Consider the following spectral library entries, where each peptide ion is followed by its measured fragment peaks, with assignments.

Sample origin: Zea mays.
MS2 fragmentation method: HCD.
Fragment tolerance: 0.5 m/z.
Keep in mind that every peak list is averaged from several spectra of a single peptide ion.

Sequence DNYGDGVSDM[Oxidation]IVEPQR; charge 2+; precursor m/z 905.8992
120.11 16
129.16 22
130.13 25
136.07 25 immonium Y
175.06 33 y1
185.10 17
229.14 14
230.03 54 b2
272.19 18
283.06 14
327.04 16
348.06 15
358.66 15
375.07 14 b3-H2O
383.15 23 y3-NH3
400.17 100 y3
401.23 30 y3 isotope
414.58 20
431.20 13
433.04 15 b4-NH3
440.10 17
453.57 13
454.47 15
458.21 20
460.15 15
462.04 14
463.22 14
467.47 14
468.69 17
469.93 15
470.94 14
473.60 18
482.40 14
487.98 22
497.94 20
500.19 27
502.22 23 y8^2
506.46 13
507.18 18
508.29 17
511.00 22
512.02 13
513.04 14
513.92 20
516.35 16
517.51 14
521.20 13
529.19 64 y4
530.20 14 y4 isotope
531.07 22
540.05 20
548.39 15
551.23 13
555.18 19
557.65 14
562.03 15
563.23 16
571.86 18
573.21 23
574.85 16
575.95 13
578.14 15
586.11 18
587.19 16
589.18 20
604.92 18
607.20 13
609.20 15
618.62 20
623.64 14
628.27 33 y5
629.15 16 y5 isotope
643.06 14
644.39 28
646.25 19
655.52 16
659.37 20
660.35 17
665.42 14
676.28 19
680.93 19
704.10 20 b7-NH3
723.50 19
741.24 28 y6
801.18 14
821.15 18
824.43 21
825.37 14
842.29 17
888.34 19 y7
1003.35 13 y8
1026.41 68
1027.40 20
1090.42 67 y9
1091.36 24 y9 isotope
1183.59 18
1246.49 14 y11
1247.59 15
1354.66 14
1418.57 16 y13
Estimated probability: 99%

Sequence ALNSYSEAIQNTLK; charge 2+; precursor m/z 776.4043
186.17 5
344.20 4 y3-NH3
361.30 9 y3
368.24 15 b4-H2O
457.31 8 y4-H2O
475.40 27 y4
603.42 35 y5
716.55 29 y6
748.44 6 b7-NH3
766.83 6
787.57 38 y7
788.59 13 y7 isotope
916.60 27 y8
985.68 8 y9-H2O
986.63 11 y9-NH3
1003.65 100 y9
1004.63 33 y9 isotope
1166.68 39 y10
1167.69 15 y10 isotope
1235.65 6 y11-H2O
1236.69 6
1253.71 28 y11
1350.76 5 y12-NH3
1367.75 16 y12
Estimated probability: 99%